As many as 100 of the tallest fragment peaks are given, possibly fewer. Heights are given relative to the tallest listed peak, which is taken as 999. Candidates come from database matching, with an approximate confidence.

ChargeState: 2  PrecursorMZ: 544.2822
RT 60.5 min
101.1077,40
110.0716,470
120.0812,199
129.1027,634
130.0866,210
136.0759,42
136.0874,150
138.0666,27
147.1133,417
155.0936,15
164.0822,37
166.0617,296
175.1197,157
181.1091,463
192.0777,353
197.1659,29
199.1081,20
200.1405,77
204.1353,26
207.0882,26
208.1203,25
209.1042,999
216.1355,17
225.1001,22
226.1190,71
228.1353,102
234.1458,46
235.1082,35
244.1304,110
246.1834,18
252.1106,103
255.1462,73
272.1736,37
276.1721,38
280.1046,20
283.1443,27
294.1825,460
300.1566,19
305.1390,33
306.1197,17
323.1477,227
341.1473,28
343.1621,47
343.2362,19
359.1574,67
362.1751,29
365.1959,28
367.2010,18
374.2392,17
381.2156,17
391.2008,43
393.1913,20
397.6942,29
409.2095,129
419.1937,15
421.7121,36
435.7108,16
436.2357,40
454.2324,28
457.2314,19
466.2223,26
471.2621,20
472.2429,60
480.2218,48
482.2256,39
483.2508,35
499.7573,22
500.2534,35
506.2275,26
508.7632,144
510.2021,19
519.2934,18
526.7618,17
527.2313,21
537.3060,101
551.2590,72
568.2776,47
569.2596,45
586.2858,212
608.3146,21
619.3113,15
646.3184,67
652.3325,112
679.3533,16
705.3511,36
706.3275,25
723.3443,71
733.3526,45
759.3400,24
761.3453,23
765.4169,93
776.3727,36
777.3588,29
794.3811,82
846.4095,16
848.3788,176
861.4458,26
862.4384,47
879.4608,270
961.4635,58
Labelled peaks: 147.1133 y1, 294.1825 y2, 409.2095 y3, 537.3060 y4, 652.3325 y5, 765.4169 y6, 879.4608 y7, 508.7632 y8^2, 209.1042 b2, 323.1477 b3, 436.2357 b4, 551.2590 b5, 679.3533 b6, 794.3811 b7, 397.6942 b7^2, 129.1027 y1-H2O, 130.0866 y1-NH3, 276.1721 y2-H2O, 391.2008 y3-H2O, 519.2934 y4-H2O, 861.4458 y7-H2O, 862.4384 y7-NH3, 499.7573 y8-H2O^2, 500.2534 y8-NH3^2, 305.1390 b3-H2O, 306.1197 b3-NH3, 776.3727 b7-H2O, 777.3588 b7-NH3, 181.1091 a2, 200.1405 int NL-CO, 216.1355 int DK-CO, 228.1353 int NL, 244.1304 int DK, 252.1106 int HN, 343.1621 int NLD, 359.1574 int DKD, 365.1959 int HNL, 472.2429 int LDKD, 480.2218 int HNLD, 506.2275 int DKDF, 101.1077 Imm-K, 110.0716 Imm-H, 120.0812 Imm-F
Candidate: AHNLDKDFK, probability 99%
Precursor mass error: +3.7 ppm | Share of listed intensity explained: 68% | Bonds covered: 8 of 8 | Order not shown by the fragments: none

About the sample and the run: Sample details: organism: human gut metagenome; material: feces; clinical group: healthy. Digestion was done with trypsin. Measured on orbitrap (HCD).